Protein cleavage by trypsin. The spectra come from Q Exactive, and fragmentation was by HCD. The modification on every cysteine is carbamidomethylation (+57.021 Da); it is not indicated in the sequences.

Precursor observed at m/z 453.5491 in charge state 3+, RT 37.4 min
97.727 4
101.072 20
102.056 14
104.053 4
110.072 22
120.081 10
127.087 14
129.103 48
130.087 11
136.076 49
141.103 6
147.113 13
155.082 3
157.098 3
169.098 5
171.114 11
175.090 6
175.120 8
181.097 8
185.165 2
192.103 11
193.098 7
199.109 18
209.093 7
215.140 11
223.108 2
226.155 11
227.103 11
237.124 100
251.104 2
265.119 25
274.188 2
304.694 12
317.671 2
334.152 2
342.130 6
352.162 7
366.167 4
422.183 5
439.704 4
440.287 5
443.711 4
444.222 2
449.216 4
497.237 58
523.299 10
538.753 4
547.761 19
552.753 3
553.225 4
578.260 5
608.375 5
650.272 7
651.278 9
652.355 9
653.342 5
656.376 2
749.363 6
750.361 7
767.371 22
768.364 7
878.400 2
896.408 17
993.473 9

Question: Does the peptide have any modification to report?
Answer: Negative.

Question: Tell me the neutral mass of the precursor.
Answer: First m/z − 1.00728, then × 3: 1357.625 Da.

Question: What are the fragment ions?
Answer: 147.113 = y1 +K, 523.299 = y4 +GRY, 767.371 = y6 +DE, 896.408 = y7 +E, 993.473 = y8 +P, 497.237 = y8(2+), 547.761 = y9(2+) +T, 265.119 = b2 +TY, 366.167 = b3 +T, 129.103 = y1-H2O, 130.087 = y1-NH3, 317.671 = y5-H2O(2+), 749.363 = y6-H2O, 878.400 = y7-H2O, 439.704 = y7-H2O(2+), 538.753 = y9-H2O(2+), 237.124 = a2, 171.114 = int TP-CO, 181.097 = int TP-H2O, 199.109 = int TP, 209.093 = int PE-H2O, 227.103 = int PE, 342.130 = int PED, 102.056 = imm. E, 136.076 = imm. Y

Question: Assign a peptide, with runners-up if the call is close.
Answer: TYTPEDEGRYK 99%

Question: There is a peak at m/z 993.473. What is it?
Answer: m/z 993.473 is labelled y8, which refers to the last 8 residues (PEDEGRYK), charge 1+.

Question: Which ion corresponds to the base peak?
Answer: The ion a2 gives the peak at m/z 237.124; it corresponds to the first 2 residues (TY), charge 1+, minus CO.

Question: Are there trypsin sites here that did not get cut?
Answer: 1, located after R9.